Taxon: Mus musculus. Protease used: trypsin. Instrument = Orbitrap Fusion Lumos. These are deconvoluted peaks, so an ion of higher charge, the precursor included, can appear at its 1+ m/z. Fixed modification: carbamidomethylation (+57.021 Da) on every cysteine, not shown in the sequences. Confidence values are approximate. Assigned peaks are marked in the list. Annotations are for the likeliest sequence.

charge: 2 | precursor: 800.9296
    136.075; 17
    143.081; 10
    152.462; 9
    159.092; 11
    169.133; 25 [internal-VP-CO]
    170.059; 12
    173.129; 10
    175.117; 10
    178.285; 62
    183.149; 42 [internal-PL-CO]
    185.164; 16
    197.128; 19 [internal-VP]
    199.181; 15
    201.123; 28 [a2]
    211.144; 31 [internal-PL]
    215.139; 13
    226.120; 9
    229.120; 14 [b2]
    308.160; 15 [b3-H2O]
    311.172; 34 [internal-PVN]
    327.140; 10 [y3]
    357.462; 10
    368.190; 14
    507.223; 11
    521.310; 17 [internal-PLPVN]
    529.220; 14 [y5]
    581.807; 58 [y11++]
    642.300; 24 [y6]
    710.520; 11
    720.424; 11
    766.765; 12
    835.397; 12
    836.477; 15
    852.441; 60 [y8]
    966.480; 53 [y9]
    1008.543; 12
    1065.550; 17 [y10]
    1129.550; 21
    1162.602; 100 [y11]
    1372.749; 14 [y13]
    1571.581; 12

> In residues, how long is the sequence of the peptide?
A total of 15 residues.

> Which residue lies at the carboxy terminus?
Asparagine, written N.

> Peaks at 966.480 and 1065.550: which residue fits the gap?
Gap of 99.070 observed, consistent with residue mass 99.068 for valine (V).

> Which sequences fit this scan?
EVPLPVNPILMAHGN (near certain, 99%)

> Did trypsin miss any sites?
It has none.

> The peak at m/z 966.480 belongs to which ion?
m/z 966.480 corresponds to y9, i.e. the last 9 residues (NPILMAHGN), charge 1+.